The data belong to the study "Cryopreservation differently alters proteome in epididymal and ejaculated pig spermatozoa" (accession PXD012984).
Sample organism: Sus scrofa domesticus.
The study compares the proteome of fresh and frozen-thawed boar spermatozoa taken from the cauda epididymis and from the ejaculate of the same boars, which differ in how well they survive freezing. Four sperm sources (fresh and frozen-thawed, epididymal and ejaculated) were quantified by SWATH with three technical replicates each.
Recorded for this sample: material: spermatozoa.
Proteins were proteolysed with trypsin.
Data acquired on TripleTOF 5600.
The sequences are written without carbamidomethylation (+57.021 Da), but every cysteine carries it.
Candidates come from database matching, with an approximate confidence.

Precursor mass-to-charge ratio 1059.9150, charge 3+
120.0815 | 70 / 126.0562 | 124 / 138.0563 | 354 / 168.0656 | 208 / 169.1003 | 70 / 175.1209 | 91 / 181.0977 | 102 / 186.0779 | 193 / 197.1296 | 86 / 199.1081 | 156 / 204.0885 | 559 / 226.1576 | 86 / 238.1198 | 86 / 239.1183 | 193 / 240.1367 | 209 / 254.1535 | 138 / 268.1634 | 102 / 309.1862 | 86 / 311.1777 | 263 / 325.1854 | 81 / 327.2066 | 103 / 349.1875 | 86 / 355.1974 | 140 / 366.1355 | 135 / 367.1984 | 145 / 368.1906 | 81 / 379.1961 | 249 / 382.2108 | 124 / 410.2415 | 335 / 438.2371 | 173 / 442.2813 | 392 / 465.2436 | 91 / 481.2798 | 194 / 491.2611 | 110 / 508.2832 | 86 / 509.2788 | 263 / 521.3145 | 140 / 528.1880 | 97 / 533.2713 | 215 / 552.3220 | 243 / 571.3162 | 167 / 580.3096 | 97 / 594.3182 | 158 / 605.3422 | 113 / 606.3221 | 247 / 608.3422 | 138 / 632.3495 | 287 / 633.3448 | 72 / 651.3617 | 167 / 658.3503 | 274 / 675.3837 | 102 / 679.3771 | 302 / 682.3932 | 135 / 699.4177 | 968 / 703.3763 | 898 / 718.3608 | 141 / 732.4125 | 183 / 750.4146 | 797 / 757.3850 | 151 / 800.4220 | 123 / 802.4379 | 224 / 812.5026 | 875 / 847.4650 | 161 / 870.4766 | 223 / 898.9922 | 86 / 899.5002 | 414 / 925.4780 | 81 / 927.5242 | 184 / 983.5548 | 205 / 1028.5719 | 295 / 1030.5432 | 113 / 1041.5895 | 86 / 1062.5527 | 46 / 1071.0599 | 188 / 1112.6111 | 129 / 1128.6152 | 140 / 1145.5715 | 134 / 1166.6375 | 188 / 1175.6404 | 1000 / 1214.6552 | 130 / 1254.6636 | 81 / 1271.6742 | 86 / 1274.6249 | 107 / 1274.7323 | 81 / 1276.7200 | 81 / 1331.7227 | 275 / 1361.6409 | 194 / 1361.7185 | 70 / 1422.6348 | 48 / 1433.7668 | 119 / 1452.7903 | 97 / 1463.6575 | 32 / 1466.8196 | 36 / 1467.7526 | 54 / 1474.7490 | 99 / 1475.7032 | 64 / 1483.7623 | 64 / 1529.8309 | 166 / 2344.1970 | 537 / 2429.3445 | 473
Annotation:
1175.64 → y10+
699.42 → y6+
812.50 → y7+
750.41 → b9+
410.24 → a5+
1028.57 → y9+
1331.72 → y12+
509.28 → b6+
379.20 → int(PPPS)
533.27 → int(PPPSPG)
240.14 → b3+
481.28 → a6+
927.52 → y8+
732.41 → b9-H2O+
438.24 → b5+
1529.83 → y14+
847.47 → b10+
367.20 → int(APTP)
355.20 → int(VPTG)
1128.62 → b13+
682.39 → y6-NH3+
1214.66 → y24++
491.26 → b6-H2O+
580.31 → b7+
1452.79 → b17+
175.12 → y1+
898.99 → y17++
1041.59 → b12+
1274.73 → y11+
325.19 → int(PGVA)
633.34 → b8-H2O+
120.08 → imm. F
Top candidate: AAPTPAAAVPPPSPGVAPVPTGVFTDIPISNIR
Confidence: secure, 98%
Other possibilities: none in contention
PTMs: none | Theoretical neutral mass: 3176.7234 Da | Bonds covered: 19 of 32 | Order taken from the database: A1-P3, T4-P5, A8-V9, P14-V16, P18-V19, P20-T21, P28-I32